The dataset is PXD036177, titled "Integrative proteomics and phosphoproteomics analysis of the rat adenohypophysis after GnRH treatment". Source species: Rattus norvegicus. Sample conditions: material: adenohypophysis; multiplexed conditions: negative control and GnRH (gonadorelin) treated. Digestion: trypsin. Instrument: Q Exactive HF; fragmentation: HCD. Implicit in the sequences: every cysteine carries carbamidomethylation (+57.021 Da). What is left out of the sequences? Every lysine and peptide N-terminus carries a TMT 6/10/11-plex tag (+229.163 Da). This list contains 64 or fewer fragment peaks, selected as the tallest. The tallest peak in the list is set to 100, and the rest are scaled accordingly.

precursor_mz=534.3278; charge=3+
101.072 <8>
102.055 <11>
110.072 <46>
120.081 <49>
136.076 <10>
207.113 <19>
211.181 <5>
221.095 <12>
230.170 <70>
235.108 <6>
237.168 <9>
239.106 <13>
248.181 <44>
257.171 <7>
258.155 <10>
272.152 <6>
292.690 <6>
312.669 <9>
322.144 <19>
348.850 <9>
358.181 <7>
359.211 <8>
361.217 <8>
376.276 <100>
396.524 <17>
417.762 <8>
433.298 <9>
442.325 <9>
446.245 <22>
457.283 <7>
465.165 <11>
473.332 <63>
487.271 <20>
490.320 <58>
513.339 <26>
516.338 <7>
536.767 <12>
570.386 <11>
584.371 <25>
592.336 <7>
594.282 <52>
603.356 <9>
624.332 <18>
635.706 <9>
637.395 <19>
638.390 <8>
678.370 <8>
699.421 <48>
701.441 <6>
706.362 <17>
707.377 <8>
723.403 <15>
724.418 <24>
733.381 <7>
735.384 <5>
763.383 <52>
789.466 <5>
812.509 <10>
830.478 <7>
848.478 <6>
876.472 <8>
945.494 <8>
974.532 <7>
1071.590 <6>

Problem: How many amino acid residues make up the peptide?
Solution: 10 amino acid residues.

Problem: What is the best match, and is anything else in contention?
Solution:
#1 VLQEITSQPK 99%

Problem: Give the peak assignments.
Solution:
101.072  Imm-Q
102.055  Imm-E
230.170  intact tag
237.168  y2++
376.276  y1
442.325  b2
473.332  y2
570.386  b3
584.371  y3-NH3
699.421  b4
789.466  y5
812.509  b5

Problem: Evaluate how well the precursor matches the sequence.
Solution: Theory gives m/z 534.3273; the error is then +0.9 ppm.